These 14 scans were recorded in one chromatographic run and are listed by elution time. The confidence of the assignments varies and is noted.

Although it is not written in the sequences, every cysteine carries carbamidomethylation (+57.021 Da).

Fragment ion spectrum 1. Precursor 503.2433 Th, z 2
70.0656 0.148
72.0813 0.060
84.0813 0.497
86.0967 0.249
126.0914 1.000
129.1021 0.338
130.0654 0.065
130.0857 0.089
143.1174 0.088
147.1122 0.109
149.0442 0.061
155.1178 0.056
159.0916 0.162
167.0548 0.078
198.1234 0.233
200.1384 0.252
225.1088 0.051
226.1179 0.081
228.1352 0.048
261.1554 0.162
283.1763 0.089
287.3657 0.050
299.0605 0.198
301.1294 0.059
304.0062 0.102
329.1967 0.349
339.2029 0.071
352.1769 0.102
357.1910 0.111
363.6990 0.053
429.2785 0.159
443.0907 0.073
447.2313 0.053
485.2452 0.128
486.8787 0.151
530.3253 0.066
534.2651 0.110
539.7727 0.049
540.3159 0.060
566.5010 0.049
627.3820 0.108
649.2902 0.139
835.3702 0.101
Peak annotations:
147.1122: y1
261.1554: y2
447.2313: y3
534.2651: y4
649.2902: y5
835.3702: y6
357.1910: b2
129.1021: y1-18
130.0857: y1-17
143.1174: a1
329.1967: a2
84.0813: Imm-K-17
126.0914: Imm-K(ac)-17
159.0916: Imm-W
Peptide candidates: {"K(+42.01)WDSWNK": "99%"}
Error: +0.5 ppm
Matched intensity: 53%
Protein's organism: Mus musculus

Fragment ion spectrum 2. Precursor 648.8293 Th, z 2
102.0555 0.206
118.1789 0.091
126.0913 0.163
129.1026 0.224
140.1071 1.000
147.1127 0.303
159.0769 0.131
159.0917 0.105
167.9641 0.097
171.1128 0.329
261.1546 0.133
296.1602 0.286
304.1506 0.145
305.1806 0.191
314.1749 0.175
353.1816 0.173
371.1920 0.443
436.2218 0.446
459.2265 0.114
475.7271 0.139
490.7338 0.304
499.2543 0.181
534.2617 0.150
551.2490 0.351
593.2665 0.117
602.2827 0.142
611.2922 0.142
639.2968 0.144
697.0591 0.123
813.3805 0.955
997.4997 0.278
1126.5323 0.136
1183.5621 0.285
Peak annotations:
147.1127: y1
305.1806: y3
436.2218: y4
551.2490: y5
813.3805: y7
997.4997: y8
499.2543: y8^2
1183.5621: y10
171.1128: b2
129.1026: y1-18
159.0769: int. SA
353.1816: int. GEK(+56.03)-18
371.1920: int. GEK(+56.03)
102.0555: Imm-E
Peptide candidates: {"IGEK(+56.03)YVDMSAK": "90%"}
Error: +0.7 ppm
Matched intensity: 55%
Protein's organism: Mus musculus

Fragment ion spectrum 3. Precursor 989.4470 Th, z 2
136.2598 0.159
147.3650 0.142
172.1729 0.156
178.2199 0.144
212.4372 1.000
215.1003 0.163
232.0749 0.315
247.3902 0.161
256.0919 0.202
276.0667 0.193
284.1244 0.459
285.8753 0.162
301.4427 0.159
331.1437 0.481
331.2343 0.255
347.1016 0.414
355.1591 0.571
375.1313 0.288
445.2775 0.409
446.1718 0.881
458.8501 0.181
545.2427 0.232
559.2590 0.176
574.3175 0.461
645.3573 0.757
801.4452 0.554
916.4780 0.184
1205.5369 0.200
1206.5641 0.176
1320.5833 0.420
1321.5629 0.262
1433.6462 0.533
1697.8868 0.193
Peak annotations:
331.2343: y2
445.2775: y3
574.3175: y4
645.3573: y5
801.4452: y7
916.4780: y8
1205.5369: y10
1320.5833: y11
1433.6462: y12
215.1003: b2
375.1313: b3
446.1718: b4
545.2427: b5
232.0749: int. CA
276.0667: int. DC
331.1437: int. CAV
347.1016: int. DCA
Peptide candidates: {"VDCAVLDCEDGVAENK(+56.03)K": "90%"}
Error: -1.3 ppm
Matched intensity: 61%
Protein's organism: Mus musculus

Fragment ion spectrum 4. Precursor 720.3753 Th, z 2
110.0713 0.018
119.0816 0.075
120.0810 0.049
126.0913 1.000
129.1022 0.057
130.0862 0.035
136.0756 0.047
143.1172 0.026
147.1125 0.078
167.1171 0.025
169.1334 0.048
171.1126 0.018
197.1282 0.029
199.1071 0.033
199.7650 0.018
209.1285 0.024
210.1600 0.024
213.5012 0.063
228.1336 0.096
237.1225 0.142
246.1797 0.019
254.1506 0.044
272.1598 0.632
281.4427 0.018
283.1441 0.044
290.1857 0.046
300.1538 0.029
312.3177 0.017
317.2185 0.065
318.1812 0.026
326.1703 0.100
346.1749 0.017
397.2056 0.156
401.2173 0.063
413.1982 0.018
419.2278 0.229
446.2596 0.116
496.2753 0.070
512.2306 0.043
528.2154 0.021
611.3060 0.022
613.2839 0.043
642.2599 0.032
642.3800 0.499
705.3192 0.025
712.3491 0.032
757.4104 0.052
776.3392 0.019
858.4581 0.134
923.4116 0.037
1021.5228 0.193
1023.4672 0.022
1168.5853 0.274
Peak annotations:
147.1125: y1
246.1797: y2
317.2185: y3
446.2596: y4
642.3800: y6
757.4104: y7
858.4581: y8
1021.5228: y9
1168.5853: y10
272.1598: b2
419.2278: b3
129.1022: y1-18
130.0862: y1-17
254.1506: b2-18
401.2173: b3-18
169.1334: int. PV-28
171.1126: int. AV
197.1282: int. PV
290.1857: int. K(+42.01)F-28
300.1538: int. VEA
318.1812: int. K(+42.01)F
326.1703: int. PVE
397.2056: int. PVEA
496.2753: int. PVEAV
120.0810: Imm-F
126.0913: Imm-K(ac)-17
136.0756: Imm-Y
143.1172: Imm-K(ac)
Peptide candidates: {"TK(+42.01)FYTDPVEAVK": "99%"}
Error: +1.1 ppm
Matched intensity: 82%
Protein's organism: Mus musculus

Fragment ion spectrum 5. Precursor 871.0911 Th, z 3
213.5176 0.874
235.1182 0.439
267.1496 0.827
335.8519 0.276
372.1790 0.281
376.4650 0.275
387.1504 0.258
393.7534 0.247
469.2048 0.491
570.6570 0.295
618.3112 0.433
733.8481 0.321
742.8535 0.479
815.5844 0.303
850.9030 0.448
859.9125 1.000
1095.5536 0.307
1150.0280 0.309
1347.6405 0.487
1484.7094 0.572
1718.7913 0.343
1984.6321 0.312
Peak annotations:
618.3112: y6
1347.6405: y11
1484.7094: y12
742.8535: y12^2
1718.7913: y14
859.9125: y14^2
733.8481: y12-18^2
850.9030: y14-18^2
1150.0280: y19-18^2
267.1496: a2
235.1182: int. PH
387.1504: int. QEE
Peptide candidates: {"FFQEEVIPHHTEWEK(+56.03)AGEVSR": "25%"}

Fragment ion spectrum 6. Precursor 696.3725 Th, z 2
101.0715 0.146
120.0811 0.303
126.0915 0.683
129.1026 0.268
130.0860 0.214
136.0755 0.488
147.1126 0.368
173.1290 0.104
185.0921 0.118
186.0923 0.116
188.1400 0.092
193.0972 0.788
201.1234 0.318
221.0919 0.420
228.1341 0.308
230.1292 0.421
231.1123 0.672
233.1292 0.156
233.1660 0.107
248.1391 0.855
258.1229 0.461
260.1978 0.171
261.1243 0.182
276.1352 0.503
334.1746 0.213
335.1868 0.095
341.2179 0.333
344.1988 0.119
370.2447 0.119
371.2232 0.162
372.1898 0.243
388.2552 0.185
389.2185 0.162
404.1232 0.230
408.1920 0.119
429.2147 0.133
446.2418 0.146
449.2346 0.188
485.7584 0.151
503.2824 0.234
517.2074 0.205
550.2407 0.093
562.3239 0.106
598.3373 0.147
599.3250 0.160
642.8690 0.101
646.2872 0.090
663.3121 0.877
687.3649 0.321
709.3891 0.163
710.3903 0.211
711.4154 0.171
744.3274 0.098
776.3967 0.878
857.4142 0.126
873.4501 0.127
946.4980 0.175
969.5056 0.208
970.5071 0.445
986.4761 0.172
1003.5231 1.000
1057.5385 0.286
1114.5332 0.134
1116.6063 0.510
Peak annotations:
147.1126: y1
260.1978: y2
388.2552: y3
503.2824: y4
663.3121: y5
776.3967: y6
946.4980: y7
1003.5231: y8
1116.6063: y9
276.1352: b2
389.2185: b3
446.2418: b4
129.1026: y1-18
130.0860: y1-17
370.2447: y3-18
646.2872: y5-17
258.1229: b2-18
372.1898: b3-17
429.2147: b4-17
598.3373: b5-18
711.4154: b6-18
986.4761: b8-18
1114.5332: b9-18
101.0715: a1
248.1391: a2
687.3649: parent-18^2
228.1341: int. GK(+42.01)
341.2179: int. IGK(+42.01)
404.1232: int. CDQ
517.2074: int. ICDQ
120.0811: Imm-F
126.0915: Imm-K(ac)-17
Peptide candidates: {"QFIGK(+42.01)ICDQLK": "99%"}
Error: +1.8 ppm
Matched intensity: 60%
Protein's organism: Mus musculus

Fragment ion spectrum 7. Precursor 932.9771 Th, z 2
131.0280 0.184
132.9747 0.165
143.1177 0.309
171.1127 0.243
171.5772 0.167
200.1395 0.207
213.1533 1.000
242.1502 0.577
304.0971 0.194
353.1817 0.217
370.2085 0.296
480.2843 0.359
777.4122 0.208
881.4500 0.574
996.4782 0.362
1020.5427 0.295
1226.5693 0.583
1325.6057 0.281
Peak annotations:
480.2843: y4
881.4500: y7
996.4782: y8
1226.5693: y10
171.1127: b2
143.1177: a2
370.2085: int. LQQ
Peptide candidates: {"AVLQQVTEDGCK(+56.03)YGLK": "35%"}

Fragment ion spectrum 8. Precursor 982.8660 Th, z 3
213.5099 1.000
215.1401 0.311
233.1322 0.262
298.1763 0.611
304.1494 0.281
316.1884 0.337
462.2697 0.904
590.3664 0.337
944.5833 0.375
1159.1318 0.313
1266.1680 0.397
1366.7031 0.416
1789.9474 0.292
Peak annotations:
462.2697: y4
590.3664: y5
944.5833: y8
1266.1680: y23^2
215.1401: b2
316.1884: b3
298.1763: b3-18
Peptide candidates: {"TITVSQDEGVRPSTTMQGLAK(+42.01)LKPAFK isolated at M+1": "60%"}

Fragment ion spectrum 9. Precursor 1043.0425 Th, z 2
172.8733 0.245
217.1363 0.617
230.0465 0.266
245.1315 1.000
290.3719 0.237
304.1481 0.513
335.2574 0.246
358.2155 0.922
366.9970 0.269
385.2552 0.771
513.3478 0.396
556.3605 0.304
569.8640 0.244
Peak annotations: no ion series assigned
Peptide candidates: unknown

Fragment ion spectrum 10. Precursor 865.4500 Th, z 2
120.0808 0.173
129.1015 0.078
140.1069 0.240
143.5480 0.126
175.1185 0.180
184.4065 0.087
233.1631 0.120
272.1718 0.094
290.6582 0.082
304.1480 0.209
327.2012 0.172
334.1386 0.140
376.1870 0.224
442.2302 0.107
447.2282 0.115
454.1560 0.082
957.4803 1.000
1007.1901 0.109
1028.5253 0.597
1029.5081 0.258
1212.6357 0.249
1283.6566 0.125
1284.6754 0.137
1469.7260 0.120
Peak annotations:
175.1185: y1
957.4803: y7
1028.5253: y8
1212.6357: y9
1283.6566: y10
1469.7260: y12
376.1870: b3
447.2282: b4
233.1631: a2
327.2012: int. AAK(+56.03)
334.1386: int. FDA
442.2302: int. DAAK(+56.03)
120.0808: Imm-F
Peptide candidates: {"IFDAAK(+56.03)APIQWEER": "90%"}
Error: +1.1 ppm
Matched intensity: 69%
Protein's organism: Mus musculus

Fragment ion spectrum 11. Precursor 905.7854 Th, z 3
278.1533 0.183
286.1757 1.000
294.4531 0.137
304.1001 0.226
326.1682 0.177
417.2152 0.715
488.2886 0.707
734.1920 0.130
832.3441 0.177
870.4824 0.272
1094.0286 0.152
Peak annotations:
278.1533: y2
488.2886: y4
286.1757: b2
417.2152: b3
870.4824: b8
326.1682: int. DPL
Peptide candidates: {"TK(+56.03)MLPVSGGFHTCLMEPAVDPLMK": "40%"}

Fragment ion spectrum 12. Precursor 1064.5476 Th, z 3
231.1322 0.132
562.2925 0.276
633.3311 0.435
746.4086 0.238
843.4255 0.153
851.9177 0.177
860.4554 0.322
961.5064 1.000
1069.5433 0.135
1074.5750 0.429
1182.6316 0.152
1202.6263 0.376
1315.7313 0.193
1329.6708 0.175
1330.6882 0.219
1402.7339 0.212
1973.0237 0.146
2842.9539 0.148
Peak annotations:
562.2925: y5
633.3311: y6
746.4086: y7
860.4554: y8
961.5064: y9
1074.5750: y10
1202.6263: y11
1315.7313: y12
1069.5433: b9
1182.6316: b10
1329.6708: b11
851.9177: b15^2
843.4255: y8-17
Peptide candidates: {"LDK(+56.03)FAAEHTIFASNTSSLQITNIANATTR": "40%"}

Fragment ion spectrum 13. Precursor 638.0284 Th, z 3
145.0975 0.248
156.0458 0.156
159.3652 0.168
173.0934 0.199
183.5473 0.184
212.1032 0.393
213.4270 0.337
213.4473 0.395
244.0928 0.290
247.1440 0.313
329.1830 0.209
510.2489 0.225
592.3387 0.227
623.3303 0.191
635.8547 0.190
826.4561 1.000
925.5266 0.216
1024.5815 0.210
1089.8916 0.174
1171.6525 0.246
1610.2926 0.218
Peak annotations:
592.3387: y5
826.4561: y7
925.5266: y8
1024.5815: y9
1171.6525: y10
173.0934: b2
212.1032: b3-18
145.0975: a2
244.0928: int. GAD
247.1440: int. VF
623.3303: int. PHQFI
Peptide candidates: {"ATGADILVFVVPHQFIGK": "90%"}
Error: +0.8 ppm
Matched intensity: 61%
Protein's organism: Mus musculus

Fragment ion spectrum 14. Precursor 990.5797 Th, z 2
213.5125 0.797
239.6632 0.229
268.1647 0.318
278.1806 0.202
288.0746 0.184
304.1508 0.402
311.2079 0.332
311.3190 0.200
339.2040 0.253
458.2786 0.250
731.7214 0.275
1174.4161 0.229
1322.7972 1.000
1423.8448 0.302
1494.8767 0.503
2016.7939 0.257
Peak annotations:
1322.7972: y11
1423.8448: y12
1494.8767: y13
339.2040: b4
311.2079: a4
268.1647: int. PGL
Peptide candidates: {"APGLFATPLLTTLPEK(+56.03)VR": "40%"}

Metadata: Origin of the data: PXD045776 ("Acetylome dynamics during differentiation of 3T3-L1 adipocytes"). Source species: Mus musculus. Experimental condition: strain: 3T3-L1; material: differentiating adipocyte cells; extract: acetyl-lysine peptide immunoaffinity enrichment. The protein sample was treated with trypsin for digestion. The instrument was Q Exactive HF.